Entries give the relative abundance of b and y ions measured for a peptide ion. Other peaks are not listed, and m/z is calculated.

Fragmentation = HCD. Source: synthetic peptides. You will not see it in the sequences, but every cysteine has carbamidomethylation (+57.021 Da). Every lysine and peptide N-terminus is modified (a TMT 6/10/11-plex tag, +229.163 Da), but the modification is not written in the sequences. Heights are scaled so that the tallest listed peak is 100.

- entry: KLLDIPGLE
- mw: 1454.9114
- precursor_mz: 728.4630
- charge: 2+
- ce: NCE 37
m/e|rel. int. [%]|assignment
148.060|4|y1
261.145|6|y2
318.166|2|y3
415.219|23|y4
464.815|100|b4 2+
521.357|20|b5 2+
528.303|1|y5
569.884|6|b6 2+
587.428|4|b1
598.394|22|b7 2+
654.936|4|b8 2+
700.512|3|b2
813.596|2|b3
928.623|34|b4
1041.707|9|b5
1195.781|1|b7

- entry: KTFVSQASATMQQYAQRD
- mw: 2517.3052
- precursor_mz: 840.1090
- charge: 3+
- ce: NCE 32
m/e|rel. int. [%]|assignment
290.146|10|y2
294.218|10|b1 2+
344.742|10|b2 2+
418.204|10|y3
418.276|60|b3 2+
467.810|50|b4 2+
489.242|20|y4
511.326|40|b5 2+
575.355|80|b6 2+
587.428|20|b1
610.874|100|b7 2+
652.305|30|y5
654.390|80|b8 2+
689.908|40|b9 2+
740.432|40|b10 2+
780.363|30|y6
869.982|10|b12 2+
908.422|30|y7
934.011|10|b13 2+
1039.463|30|y8
1140.510|30|y9
1211.547|20|y10
1298.579|50|y11
1369.616|20|y12

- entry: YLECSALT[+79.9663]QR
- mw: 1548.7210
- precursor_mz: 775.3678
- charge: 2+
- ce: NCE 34
m/e|rel. int. [%]|assignment
175.119|88|y1
303.178|87|y2
393.234|100|b1
506.318|49|b2
635.360|60|b3
795.391|29|b4
882.423|43|b5
953.460|65|b6
1066.544|27|b7

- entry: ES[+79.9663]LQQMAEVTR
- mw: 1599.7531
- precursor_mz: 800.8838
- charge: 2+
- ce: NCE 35
m/e|rel. int. [%]|assignment
175.119|100|y1
276.167|22|y2
359.213|93|b1
375.235|57|y3
504.278|13|y4
575.315|25|y5
834.414|28|y7
895.412|13|b5
962.472|30|y8
1075.556|39|y9
1226.533|9|b8

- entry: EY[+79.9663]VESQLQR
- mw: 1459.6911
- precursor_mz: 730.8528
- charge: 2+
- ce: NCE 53
m/e|rel. int. [%]|assignment
175.119|83|y1
303.178|12|y2
359.213|100|b1
416.262|10|y3
544.320|4|y4
602.242|81|b2
631.352|13|y5
701.311|30|b3
760.395|4|y6
830.353|23|b4
917.385|3|b5
1045.444|2|b6

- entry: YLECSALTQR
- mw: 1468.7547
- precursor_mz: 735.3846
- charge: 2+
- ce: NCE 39
m/e|rel. int. [%]|assignment
175.119|74|y1
303.178|7|y2
393.234|31|b1
404.225|5|y3
506.318|18|b2
517.309|5|y4
675.378|6|y6
795.391|11|b4
835.409|100|y7
882.423|22|b5
953.460|24|b6
964.452|10|y8
1066.544|19|b7
1077.536|17|y9
1295.650|17|b9

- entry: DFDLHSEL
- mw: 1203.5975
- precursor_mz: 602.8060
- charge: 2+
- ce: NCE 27
m/e|rel. int. [%]|assignment
132.102|2|y1
345.197|4|b1
348.177|8|y3
429.221|80|b5 2+
472.737|79|b6 2+
485.235|15|y4
537.259|100|b7 2+
598.320|28|y5
607.292|75|b3
720.377|54|b4
857.435|19|b5
944.468|2|b6

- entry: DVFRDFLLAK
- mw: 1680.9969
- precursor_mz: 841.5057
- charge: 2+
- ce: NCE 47
m/e|rel. int. [%]|assignment
345.197|100|b1
376.276|31|y1
431.735|4|b5 2+
444.266|44|b2
447.313|24|y2
560.397|14|y3
561.811|2|b7 2+
591.334|22|b3
669.411|3|y9 2+
673.481|6|y4
747.435|13|b4
820.549|5|y5
862.462|12|b5
935.576|5|y6
1122.615|3|b7

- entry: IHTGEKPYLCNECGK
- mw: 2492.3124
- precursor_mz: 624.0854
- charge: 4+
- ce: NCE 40
m/e|rel. int. [%]|assignment
217.152|3|y2 2+
240.660|14|b2 2+
291.184|11|b3 2+
297.168|5|y3 2+
319.695|8|b4 2+
343.254|43|b1
375.566|33|b6 3+
376.276|39|y1
384.216|13|b5 2+
407.917|13|b7 3+
433.297|100|y2
462.271|8|b8 3+
480.313|26|b2
499.966|2|b9 3+
562.845|68|b6 2+
576.306|3|y10 3+
581.361|4|b3
593.328|65|y3
611.371|5|b7 2+
638.382|4|b4
692.903|22|b8 2+
722.370|15|y4
749.445|11|b9 2+
767.425|16|b5
836.413|8|y5

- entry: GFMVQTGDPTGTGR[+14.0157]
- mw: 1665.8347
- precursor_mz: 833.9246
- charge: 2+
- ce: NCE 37
m/e|rel. int. [%]|assignment
189.135|8|y1
246.156|2|y2
287.192|9|b1
404.225|2|y4
434.260|19|b2
565.301|26|b3
602.326|100|y6
664.369|15|b4
774.374|3|y8
792.428|11|b5
875.422|4|y9
893.475|4|b6
950.497|2|b7
1003.480|3|y10
1065.524|29|b8
1102.549|2|y11
1233.589|1|y12

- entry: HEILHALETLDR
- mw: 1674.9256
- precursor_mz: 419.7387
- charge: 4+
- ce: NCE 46
m/e|rel. int. [%]|assignment
175.119|58|y1
184.118|7|b1 2+
248.639|10|b2 2+
287.171|2|b5 3+
290.146|19|y2
305.182|10|b3 2+
361.724|3|b4 2+
367.229|41|b1
403.230|12|y3
430.253|7|b5 2+
496.272|100|b2
504.278|14|y4
609.356|75|b3
633.320|8|y5
722.440|52|b4
746.404|2|y6
817.441|3|y7